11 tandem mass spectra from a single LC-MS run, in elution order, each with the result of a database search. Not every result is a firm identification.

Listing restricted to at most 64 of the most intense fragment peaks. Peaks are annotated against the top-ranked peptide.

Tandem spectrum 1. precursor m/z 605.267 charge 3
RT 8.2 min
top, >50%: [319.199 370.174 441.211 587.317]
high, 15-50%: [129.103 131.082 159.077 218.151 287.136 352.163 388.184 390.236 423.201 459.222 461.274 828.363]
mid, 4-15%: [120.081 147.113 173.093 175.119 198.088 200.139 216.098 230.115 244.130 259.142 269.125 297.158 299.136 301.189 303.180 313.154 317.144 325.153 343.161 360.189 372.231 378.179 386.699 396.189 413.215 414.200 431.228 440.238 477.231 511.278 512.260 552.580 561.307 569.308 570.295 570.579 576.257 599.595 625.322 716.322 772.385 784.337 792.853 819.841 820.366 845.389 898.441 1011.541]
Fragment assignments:
131.082: a2
828.363: y14^2
159.077: b2
625.322: y5
440.238: y3
576.257: y15^3
511.278: y4
784.337: y13-17^2
599.595: precursor-17^3
716.322: y12^2
303.180: y2
175.119: y1
772.385: y6
552.580: y14^3
120.081: Imm-F
792.853: y13^2
378.179: y6-17^2
386.699: y6^2
230.115: b3
819.841: y14-17^2
Ranked matches: {"SAAH(+15.99)GDKEDDFNAHQR": "40%"}

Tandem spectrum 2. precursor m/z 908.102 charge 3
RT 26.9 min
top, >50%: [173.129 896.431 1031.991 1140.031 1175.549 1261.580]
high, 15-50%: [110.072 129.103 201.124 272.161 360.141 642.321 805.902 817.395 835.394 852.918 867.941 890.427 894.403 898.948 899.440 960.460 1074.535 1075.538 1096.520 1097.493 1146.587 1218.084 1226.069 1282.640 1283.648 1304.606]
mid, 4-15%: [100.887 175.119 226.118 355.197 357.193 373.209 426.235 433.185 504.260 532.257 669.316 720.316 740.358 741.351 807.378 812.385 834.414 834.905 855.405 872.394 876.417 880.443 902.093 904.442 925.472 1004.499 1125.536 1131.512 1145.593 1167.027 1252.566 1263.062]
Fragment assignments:
1140.031: y20^2
1175.549: y21^2
1261.580: y23^2
896.431: y16^2
173.129: a2
1031.991: y18^2
1226.069: y22^2
201.124: b2
960.460: y17^2
1096.520: y19^2
360.141: int(SEE(+14.02))
272.161: b3
852.918: y15^2
642.321: b7-18
817.395: y14^2
175.119: y1
1131.512: y20-17^2
426.235: b5-18
355.197: b4-18
373.209: b4
902.093: precursor-18^3
1167.027: y21-17^2
Ranked matches: {"SIATASEE(+14.02)QSAASEEINRSTEEVNR": "40%"}

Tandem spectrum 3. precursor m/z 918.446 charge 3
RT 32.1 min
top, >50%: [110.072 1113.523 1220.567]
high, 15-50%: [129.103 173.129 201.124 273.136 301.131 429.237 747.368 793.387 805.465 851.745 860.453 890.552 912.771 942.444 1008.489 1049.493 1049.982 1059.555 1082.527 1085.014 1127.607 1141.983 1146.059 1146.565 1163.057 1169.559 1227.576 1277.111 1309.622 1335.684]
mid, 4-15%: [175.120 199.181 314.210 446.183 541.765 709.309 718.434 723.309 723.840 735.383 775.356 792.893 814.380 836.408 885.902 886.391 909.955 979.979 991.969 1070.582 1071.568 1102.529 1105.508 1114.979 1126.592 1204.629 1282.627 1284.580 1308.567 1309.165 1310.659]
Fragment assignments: no ion series assigned
Ranked matches: unassigned

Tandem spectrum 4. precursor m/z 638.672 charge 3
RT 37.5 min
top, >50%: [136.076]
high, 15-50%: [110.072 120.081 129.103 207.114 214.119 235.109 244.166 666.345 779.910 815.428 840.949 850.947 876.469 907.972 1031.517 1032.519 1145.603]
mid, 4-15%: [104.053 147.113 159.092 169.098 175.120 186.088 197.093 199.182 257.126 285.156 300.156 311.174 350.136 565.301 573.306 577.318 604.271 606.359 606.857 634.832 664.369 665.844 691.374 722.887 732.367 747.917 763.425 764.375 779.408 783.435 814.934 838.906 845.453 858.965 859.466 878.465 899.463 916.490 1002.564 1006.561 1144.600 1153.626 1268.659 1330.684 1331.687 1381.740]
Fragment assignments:
214.119: b2
666.345: y11^2 isotope
779.910: y13^2 isotope
1032.519: y9 isotope
1145.603: y10 isotope
1031.517: y9
1144.600: y10
285.156: b3
1331.687: y11 isotope
300.156: int(LDA)
732.367: y6
665.844: y11^2
604.271: y5
159.092: Imm-W
916.490: y8
175.120: y1
257.126: int(NAA)
1330.684: y11
899.463: y8-17
845.453: y7
197.093: b2-17
814.934: y14^2
779.408: y13^2
Ranked matches: {"VNAANLWLDALKEQGDR isolated at M+1": "90%", "VNAAN(+0.98)LWLDALKEQGDR": "10%"}
A deamidated peptide is hard to tell from a heavier isotope of the unmodified one.
Modifications: none
Theoretical neutral mass: 1911.9803 Da
Share of listed intensity explained: 31%
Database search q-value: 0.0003
Organism: Nitratidesulfovibrio vulgaris

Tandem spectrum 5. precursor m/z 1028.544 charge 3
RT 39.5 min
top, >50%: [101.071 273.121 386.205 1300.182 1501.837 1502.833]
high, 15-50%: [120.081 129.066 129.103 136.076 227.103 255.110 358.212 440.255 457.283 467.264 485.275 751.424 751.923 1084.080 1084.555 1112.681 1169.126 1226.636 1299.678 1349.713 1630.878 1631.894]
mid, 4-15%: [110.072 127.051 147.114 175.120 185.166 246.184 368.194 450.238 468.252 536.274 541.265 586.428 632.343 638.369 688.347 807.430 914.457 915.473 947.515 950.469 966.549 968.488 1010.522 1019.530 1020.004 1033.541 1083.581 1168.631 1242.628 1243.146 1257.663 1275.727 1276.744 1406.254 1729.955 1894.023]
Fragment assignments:
101.071: Imm-Q
1300.182: y23^2 isotope
386.205: b4
273.121: b3
1502.833: y13 isotope
1501.837: y13
485.275: b5
751.923: y13^2 isotope
1112.681: y10
255.110: b3-18
1084.080: y19^2 isotope
129.103: y1-18
1169.126: y21^2 isotope
1631.894: y14 isotope
751.424: y13^2
136.076: Imm-Y
1299.678: y23^2
358.212: a4
120.081: Imm-F
1630.878: y14
227.103: int(EP)
467.264: b5-18
586.428: y5
632.343: b6
468.252: b5-17
1729.955: y15
147.114: y1
246.184: y2
368.194: b4-18
1168.631: y21^2
1275.727: y11
1083.581: y19^2
127.051: b2-18
638.369: y11^2
807.430: y14-17^2
Ranked matches: {"GSQLVFDGITTAYVEPEYPNSIDKLVVK isolated at M+1": "99%"}
Modifications: none
Theoretical neutral mass: 3081.5910 Da
Share of listed intensity explained: 74%
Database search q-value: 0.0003
Organism: Nitratidesulfovibrio vulgaris

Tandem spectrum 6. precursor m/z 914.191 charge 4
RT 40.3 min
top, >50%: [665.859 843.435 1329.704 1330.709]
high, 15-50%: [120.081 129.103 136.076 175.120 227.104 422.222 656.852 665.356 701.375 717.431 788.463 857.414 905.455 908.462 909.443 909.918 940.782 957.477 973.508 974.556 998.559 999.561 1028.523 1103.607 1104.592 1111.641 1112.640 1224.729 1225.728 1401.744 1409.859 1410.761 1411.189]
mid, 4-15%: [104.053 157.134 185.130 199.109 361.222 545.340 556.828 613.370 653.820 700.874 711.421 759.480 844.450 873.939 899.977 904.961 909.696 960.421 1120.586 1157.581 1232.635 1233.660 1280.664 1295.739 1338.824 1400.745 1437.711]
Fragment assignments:
129.103: a2
120.081: Imm-F
136.076: Imm-Y
175.120: y1
1028.523: y18^2
788.463: y7
999.561: y9-17
717.431: y6
909.443: precursor-18^4
998.559: y9-18
104.053: Imm-M
909.696: precursor-17^4
Ranked matches: {"VGLMTDSIP(+15.99)GGFYNEKGEWGGFDYDIATEIAKR isolated at M+1": "20%", "VGLM(+15.99)TDSIPGGFYNEKGEWGGFDYDIATEIAKR isolated at M+1": "15%", "VGLM(+15.99)TDSIPGGFYN(+0.98)EKGEWGGFDYDIATEIAKR": "10%"}

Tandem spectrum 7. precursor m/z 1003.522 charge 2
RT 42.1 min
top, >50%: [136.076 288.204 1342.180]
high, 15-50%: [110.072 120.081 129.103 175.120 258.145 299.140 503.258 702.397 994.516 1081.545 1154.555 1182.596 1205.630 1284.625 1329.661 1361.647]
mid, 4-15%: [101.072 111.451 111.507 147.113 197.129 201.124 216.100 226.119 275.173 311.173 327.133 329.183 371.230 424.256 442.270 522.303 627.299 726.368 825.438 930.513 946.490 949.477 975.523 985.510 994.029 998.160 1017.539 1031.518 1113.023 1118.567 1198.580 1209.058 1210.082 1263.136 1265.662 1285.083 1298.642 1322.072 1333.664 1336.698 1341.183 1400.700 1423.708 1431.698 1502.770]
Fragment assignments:
136.076: Imm-Y
994.516: y8
175.120: y1
120.081: Imm-F
258.145: b3
1329.661: y11
1081.545: y9
1182.596: y10
1265.662: y11-64
442.270: b5
1400.700: y12
930.513: y8-64
1336.698: y12-64
424.256: b5-18
371.230: b4
1017.539: y9-64
522.303: y4
994.029: precursor-18^2
Ranked matches: {"SAVLAYAFTSPM(+15.99)LDALYR isolated at M+1": "90%", "SAVLAYAFTSP(+15.99)MLDALYR isolated at M+1": "5%"}
These differ only in where the modification sits.
Modifications: oxidation on M12
Theoretical neutral mass: 2004.0026 Da
Share of listed intensity explained: 31%
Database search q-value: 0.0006
Organism: Nitratidesulfovibrio vulgaris

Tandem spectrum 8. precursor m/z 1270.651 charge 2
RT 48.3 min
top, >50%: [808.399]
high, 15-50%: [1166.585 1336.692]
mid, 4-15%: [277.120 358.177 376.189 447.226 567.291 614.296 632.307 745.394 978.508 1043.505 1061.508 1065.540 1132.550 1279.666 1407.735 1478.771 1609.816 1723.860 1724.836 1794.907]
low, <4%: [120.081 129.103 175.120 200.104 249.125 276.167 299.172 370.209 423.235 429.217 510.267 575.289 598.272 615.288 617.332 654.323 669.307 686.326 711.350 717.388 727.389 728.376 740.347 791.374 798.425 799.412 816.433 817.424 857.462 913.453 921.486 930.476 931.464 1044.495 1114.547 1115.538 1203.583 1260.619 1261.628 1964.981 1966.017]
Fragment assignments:
808.399: y8
1336.692: y14
1166.585: y12
1407.735: y15
1478.771: y16
1065.540: y11
978.508: y10
1061.508: b10
614.296: b6-18
277.120: b2
1723.860: y18
1794.907: y19
1043.505: b10-18
376.189: b3
358.177: b3-18
567.291: y5
632.307: b6
1609.816: y17
1132.550: b11
447.226: b4
745.394: b7
1279.666: y13
1044.495: b10-17
816.433: b8
921.486: y9
930.476: b9
1115.538: b11-17
711.350: y7
175.120: y1
727.389: b7-18
615.288: b6-17
798.425: b8-18
1964.981: y21
791.374: y8-17
1203.583: b12
575.289: b5
728.376: b7-17
120.081: Imm-F
429.217: b4-18
799.412: b8-17
1261.628: precursor-17^2
299.172: int(VAQ)
249.125: a2
654.323: y6
370.209: int(AQGL)
510.267: y4
1260.619: b13
913.453: b9-17
276.167: y2
200.104: int(AQ)
1114.547: b11-18
423.235: y3
Ranked matches: {"EFVAQGLANMAAGLTSGIPGSGSFTR isolated at M+1": "99%"}
Modifications: none
Theoretical neutral mass: 2538.2537 Da
Share of listed intensity explained: 91%
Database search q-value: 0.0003
Organism: Nitratidesulfovibrio vulgaris

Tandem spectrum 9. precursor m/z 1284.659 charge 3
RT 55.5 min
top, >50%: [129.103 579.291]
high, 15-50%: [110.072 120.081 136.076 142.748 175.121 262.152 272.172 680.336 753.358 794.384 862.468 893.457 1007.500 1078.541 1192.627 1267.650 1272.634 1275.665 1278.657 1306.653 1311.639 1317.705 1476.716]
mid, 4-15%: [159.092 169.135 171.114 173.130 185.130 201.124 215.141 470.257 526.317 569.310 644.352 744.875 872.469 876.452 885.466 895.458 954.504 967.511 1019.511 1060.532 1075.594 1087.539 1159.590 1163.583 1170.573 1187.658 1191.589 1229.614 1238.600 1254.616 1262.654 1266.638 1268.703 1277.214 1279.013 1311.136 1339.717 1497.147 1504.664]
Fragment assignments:
579.291: y5
1078.541: y10
794.384: y7
175.121: y1
136.076: Imm-Y
1007.500: y9
120.081: Imm-F
680.336: y6
893.457: y8
1278.657: precursor-17^3
1476.716: y14
262.152: y2
1272.634: b12-18
862.468: b8
201.124: b2
1191.589: y11
470.257: b5-18
1060.532: y10-18
171.114: int(LG)
159.092: Imm-W
173.130: a2
1087.539: b10-18
185.130: int(AL)
Ranked matches: {"SISSLFNLGWNALNGAQSAIQTTGNNIANVNTPGYSR isolated at M+1": "50%", "SISSLFNLGWNALN(+0.98)GAQSAIQTTGNNIANVNTPGYSR": "30%"}
A deamidated peptide is hard to tell from a heavier isotope of the unmodified one.

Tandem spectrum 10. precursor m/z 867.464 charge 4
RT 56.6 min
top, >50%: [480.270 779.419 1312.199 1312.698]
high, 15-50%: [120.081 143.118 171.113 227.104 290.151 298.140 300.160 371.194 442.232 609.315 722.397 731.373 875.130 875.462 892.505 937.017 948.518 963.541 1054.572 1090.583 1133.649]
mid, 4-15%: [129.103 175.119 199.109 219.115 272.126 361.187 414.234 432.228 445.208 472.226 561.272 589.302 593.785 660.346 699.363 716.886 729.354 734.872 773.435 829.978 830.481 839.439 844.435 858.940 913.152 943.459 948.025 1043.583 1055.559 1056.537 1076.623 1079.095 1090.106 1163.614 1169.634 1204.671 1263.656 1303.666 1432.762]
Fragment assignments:
1312.698: y25^2 isotope
779.419: y7
1312.199: y25^2
480.270: y4
875.462: y8-17
963.541: y9
892.505: y8
143.118: a2
171.113: b2
1133.649: y11
290.151: int(AAF)
875.130: y25^3
120.081: Imm-F
300.160: b3
442.232: b5
609.315: y5
371.194: b4
298.140: int(PEA)
722.397: y6
731.373: b8
227.104: int(PE)
948.518: y18^2 isotope
1054.572: y20^2
1163.614: y22^2
1303.666: y25-17^2
773.435: y15^2
361.187: int(AAFA)
1432.762: y14
589.302: b6
175.119: y1
830.481: y16^2 isotope
445.208: int(PEAF)
660.346: b7
948.025: y18^2
1204.671: y12
1090.106: y21^2
199.109: int(PE-28)
829.978: y16^2
219.115: int(AF)
1076.623: y10
414.234: a5
272.126: int(EAA)
716.886: y14^2
1263.656: y24^2
432.228: int(FANV)
Ranked matches: {"AVEAAFAALPEAFANVDVLINNAGLALGLEPAHR, carrying a sodium ion in place of a proton (+21.982 Da) at an undetermined site": "90%"}
Organism: Nitratidesulfovibrio vulgaris

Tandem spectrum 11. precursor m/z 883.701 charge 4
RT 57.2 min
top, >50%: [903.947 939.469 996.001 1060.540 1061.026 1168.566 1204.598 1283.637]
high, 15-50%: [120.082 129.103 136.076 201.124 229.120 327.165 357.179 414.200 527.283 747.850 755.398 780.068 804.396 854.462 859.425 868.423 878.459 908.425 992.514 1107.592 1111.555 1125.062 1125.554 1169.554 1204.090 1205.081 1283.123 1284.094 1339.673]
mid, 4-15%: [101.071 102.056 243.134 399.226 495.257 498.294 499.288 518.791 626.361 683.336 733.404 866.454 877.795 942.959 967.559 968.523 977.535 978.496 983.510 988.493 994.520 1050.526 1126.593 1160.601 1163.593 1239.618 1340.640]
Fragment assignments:
939.469: y17^2
903.947: y16^2
996.001: y18^2
1168.566: y21^2
1204.598: y22^2 isotope
1060.540: y19^2
868.423: y15^2
1125.554: y20^2 isotope
201.124: a2
1283.123: y24^2
414.200: b4
1204.090: y22^2
527.283: b5
854.462: b8
804.396: y14^2
229.120: b2
120.082: Imm-F
1125.062: y20^2
357.179: b3
755.398: b7
747.850: y13^2
1339.673: y25^2
859.425: y15-18^2
1107.592: b11-18
626.361: b6
1239.618: y23^2
499.288: a5
102.056: Imm-E
101.071: Imm-Q
967.559: b9
399.226: int(GIVE)
683.336: y12^2
243.134: int(EL)
Ranked matches: {"DLQGIVEVISAASEELAAQIEQ(+0.98)ASRGAEFQSQR": "30%", "DLQGIVEVISAASEELAAQIEQASRGAEFQ(+0.98)SQR": "30%", "DLQGIVEVISAASEELAAQIEQASRGAEFQSQ(+0.98)R": "30%"}
These differ only in where the modification sits.
Organism: Nitratidesulfovibrio vulgaris

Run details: The study's record names Nitratidesulfovibrio vulgaris str. Hildenborough and Methanococcus maripaludis S2. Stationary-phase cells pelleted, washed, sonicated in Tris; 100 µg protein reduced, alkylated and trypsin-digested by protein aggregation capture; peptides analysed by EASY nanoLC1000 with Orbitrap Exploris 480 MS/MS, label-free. Conditions of this sample: material: whole cells; medium: CCMA medium, anaerobic, 37 °C; time: stationary phase. Enzyme used for proteolysis: trypsin. Fragmentation was carried out by HCD, with Orbitrap Exploris 480 as the instrument.